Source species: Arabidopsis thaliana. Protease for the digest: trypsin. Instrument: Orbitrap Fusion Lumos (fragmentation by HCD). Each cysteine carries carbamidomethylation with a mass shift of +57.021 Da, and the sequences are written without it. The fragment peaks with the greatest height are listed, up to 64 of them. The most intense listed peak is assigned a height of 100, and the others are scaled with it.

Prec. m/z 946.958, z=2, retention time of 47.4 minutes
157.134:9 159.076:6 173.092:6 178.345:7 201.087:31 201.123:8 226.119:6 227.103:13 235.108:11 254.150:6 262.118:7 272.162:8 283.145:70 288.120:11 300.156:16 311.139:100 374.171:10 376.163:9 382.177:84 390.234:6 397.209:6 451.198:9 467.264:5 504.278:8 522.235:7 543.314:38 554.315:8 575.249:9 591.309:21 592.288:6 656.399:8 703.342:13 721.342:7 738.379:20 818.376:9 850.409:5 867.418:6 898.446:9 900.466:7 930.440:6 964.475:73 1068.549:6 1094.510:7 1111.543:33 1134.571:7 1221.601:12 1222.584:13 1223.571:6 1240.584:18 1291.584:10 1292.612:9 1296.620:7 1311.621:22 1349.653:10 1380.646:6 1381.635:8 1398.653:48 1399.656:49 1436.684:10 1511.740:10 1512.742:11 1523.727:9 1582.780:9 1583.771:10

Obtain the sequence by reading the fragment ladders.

Precursor at m/z 946.958 and 2+, hence neutral mass 1891.901 Da.

y ladder (C-terminus first), start = water + proton (19.018):
y(n) 390.234: +371.216 = a gap, not read here
y(n) 504.278: +114.044 = N
y(n) 591.309: +87.031 = S
y(n) 738.379: +147.070 = F
y(n) 867.418: +129.039 = E
y(n) 964.475: +97.057 = P
y(n) 1111.543: +147.068 = F
y(n) 1240.584: +129.041 = E
y(n) 1311.621: +71.037 = A
y(n) 1398.653: +87.032 = S
y(n) 1511.740: +113.087 = L/I
y(n) 1582.780: +71.040 = A
The gap from the last y ion to the whole peptide (MH+) is 310.13, which corresponds to possibly F + Y

We read the b series from the N-terminus, starting from a proton (1.007):
b2 311.139: +310.132 = possibly F + Y
b3 382.177: +71.038 = A

That gives (310.132 Da)ALSAEFPEFSN(371.216 Da); these steps do not settle the rest. Mass does not tell L from I, so L stands for either.

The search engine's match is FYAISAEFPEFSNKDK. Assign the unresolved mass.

310.132 Da is FY, whose residues add up to 310.132.
371.216 Da is KDK, whose residues add up to 371.217.
The whole peptide comes to 1891.899 Da, against 1891.901 measured.

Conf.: 0.99
Peak identities: {"b2": 311.139, "b3": 382.177, "y8": 964.475, "a2": 283.145, "y12 M+1": 1399.656, "y12": 1398.653, "y9": 1111.543, "int. AE": 201.087, "y11": 1311.621, "y5": 591.309, "y6": 738.379, "y10": 1240.584, "int. PE": 227.103, "int. PEFSNK": 703.342, "y10-H2O": 1222.584, "int. SAE": 288.120, "int. YA": 235.108, "y13 M+1": 1512.742, "y14 M+1": 1583.771, "y13": 1511.740, "int. EFP": 374.171, "y14": 1582.780, "int. PEFSN": 575.249, "y12-NH3": 1381.635, "y4": 504.278, "int. AIS": 272.162, "int. IS": 201.123, "y9-NH3": 1094.510, "int. AIS-H2O": 254.150, "y12-H2O": 1380.646, "int. SA": 159.076, "int. AE-CO": 173.092, "y3": 390.234, "y7": 867.418}